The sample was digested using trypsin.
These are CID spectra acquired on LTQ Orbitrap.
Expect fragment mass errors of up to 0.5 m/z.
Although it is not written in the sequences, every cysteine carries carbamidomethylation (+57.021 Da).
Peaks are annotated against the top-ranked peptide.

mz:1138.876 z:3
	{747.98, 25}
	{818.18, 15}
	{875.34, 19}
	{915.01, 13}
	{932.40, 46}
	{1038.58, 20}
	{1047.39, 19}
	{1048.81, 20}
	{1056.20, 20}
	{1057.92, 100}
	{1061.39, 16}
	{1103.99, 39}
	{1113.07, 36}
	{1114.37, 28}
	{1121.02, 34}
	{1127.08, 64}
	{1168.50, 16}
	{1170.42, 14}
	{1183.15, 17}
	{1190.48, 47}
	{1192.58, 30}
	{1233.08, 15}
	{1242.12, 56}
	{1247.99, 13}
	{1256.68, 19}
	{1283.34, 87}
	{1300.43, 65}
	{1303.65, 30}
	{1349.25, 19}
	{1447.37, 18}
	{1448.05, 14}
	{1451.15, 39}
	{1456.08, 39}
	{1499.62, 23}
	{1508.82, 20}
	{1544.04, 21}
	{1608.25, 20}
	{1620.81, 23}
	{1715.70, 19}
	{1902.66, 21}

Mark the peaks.
818.18 -> y8, 875.34 -> y9 +G, 932.40 -> y10 +G, 1061.39 -> y11 +E, 1190.48 -> y12 +E, 1303.65 -> y13 +I, 1902.66 -> y18, 1057.92 -> y20^2 +PD, 1114.37 -> y21^2 +L, 1192.58 -> y22^2 +R, 1256.68 -> y23^2 +Q, 1451.15 -> y26^2 +EFI, 1508.82 -> y27^2 +D, 1544.04 -> y28^2 +A, 1608.25 -> y29^2 +Q, 1300.43 -> b11, 1056.20 -> b18^2, 1113.07 -> b19^2 +I, 1242.12 -> b21^2 +EE, 1456.08 -> b26^2, 1620.81 -> b30^2, 1170.42 -> b10-NH3, 1047.39 -> b18-H2O^2, 1103.99 -> b19-H2O^2, 1168.50 -> b20-H2O^2, 1233.08 -> b21-H2O^2, 1447.37 -> b26-H2O^2, 1247.99 -> y23-NH3^2 or y23-H2O^2, 1499.62 -> b27^2 or y27-H2O^2

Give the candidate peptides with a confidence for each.
QAQADEFIQRLPDGYDTYIEEGGTNVSGGQR
How sure: almost certain, 99%